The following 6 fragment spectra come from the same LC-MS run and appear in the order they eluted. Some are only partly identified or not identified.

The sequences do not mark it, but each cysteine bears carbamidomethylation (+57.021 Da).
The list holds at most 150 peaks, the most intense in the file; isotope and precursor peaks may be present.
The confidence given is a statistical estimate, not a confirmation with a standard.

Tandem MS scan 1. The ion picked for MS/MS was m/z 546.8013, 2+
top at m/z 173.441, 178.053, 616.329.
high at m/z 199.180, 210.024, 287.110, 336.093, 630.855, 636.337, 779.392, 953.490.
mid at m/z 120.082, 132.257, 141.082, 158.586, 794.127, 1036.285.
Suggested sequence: LSLYPGDTVK (toss-up)
Fragment assignments: 616.329 y6; 779.392 y7

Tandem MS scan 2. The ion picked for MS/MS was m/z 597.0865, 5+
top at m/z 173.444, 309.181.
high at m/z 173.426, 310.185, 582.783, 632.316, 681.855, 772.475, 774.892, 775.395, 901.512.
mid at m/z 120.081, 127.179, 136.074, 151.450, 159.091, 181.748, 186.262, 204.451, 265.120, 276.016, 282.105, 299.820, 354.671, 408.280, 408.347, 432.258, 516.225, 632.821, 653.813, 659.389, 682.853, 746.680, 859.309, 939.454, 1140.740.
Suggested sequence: unknown

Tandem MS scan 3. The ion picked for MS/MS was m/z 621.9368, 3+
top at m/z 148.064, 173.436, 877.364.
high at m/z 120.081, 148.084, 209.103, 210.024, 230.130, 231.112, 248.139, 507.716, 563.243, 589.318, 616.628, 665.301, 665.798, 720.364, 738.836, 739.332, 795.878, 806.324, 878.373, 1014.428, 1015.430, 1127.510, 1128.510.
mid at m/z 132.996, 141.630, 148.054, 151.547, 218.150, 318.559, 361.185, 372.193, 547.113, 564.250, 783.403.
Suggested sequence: no confident match
Some peaks fit a peptide that may have been co-isolated: QFLFAMLHAQDSDEGR (3+), giving 361.185 y3; 563.243 y5; 806.324 y7; 877.364 y8; 1014.428 y9; 1127.510 y10

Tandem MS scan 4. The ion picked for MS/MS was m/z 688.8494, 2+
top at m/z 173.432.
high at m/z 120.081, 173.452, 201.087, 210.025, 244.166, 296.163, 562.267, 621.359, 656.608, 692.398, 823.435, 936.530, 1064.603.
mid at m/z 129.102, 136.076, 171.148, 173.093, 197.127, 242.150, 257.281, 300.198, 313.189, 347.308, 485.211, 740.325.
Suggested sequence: unidentified

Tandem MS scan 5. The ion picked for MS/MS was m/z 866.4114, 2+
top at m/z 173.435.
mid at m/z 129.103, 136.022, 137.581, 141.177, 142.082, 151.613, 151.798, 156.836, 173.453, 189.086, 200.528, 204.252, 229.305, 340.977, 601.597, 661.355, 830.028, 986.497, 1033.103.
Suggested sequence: unknown

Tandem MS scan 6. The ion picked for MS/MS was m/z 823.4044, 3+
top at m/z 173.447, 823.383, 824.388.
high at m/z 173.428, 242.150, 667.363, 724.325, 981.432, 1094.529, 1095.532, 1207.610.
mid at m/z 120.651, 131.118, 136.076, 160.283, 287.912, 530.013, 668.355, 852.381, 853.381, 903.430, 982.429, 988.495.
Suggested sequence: no reliable match

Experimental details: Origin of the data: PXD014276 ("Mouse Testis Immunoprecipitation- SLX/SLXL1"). Species: Mus musculus. Sample conditions: material: testis lysate; treatment: SLX/SLXL1 antibody immunoprecipitation. The proteins had been digested by trypsin. Fragmentation used: HCD.